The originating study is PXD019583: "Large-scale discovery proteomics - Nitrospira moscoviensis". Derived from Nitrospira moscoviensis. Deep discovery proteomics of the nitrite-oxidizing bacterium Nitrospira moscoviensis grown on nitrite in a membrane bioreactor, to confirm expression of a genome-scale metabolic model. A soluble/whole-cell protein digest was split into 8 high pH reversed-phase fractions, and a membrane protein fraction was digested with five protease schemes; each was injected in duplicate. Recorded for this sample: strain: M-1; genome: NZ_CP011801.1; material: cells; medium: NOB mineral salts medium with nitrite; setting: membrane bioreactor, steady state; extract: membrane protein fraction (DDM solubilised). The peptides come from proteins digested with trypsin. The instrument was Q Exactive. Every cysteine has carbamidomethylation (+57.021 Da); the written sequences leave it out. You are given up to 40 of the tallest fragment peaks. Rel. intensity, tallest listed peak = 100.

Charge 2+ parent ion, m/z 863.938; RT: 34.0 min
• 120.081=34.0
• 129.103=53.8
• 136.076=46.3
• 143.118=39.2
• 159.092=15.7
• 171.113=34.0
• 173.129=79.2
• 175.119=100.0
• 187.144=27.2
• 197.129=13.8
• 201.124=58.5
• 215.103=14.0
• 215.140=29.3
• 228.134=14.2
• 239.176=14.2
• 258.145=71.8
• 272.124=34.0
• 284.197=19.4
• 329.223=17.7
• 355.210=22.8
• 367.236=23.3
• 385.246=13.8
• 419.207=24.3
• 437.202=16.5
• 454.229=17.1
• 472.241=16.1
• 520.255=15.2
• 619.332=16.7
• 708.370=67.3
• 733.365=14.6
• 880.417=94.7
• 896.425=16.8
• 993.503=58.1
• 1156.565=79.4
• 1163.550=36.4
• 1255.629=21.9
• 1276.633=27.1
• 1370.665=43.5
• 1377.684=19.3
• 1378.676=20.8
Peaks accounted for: 175.119 = y1 +R, 708.370 = y6, 880.417 = y8 +GD, 993.503 = y9 +I, 1156.565 = y10 +Y, 1255.629 = y11 +V, 1370.665 = y12 +D, 201.124 = b2 +SL, 258.145 = b3 +G, 472.241 = b5 +VD, 454.229 = b5-H2O, 173.129 = a2, 143.118 = int LG-CO, 171.113 = int LG, 215.103 = int VD, 272.124 = int GVD, 120.081 = imm(F), 136.076 = imm(Y)
Suggested sequence: SLGVDVYIGDATFVDR, near certain, 99%
Modifications: none | Elemental formula: C77H119N19O26 | Theoretical neutral mass: 1725.8574 Da | Intensity explained: 66% | Backbone bonds with an ion: 9 of 15 | Protein match: Putative Mercuric reductase (NITMOv2_1011, A0A0K2G917) | Location: 138-153 | Precursor neutral mass: 1725.861 Da | Order taken from the database: S1-L2, G9-D10, A11-D15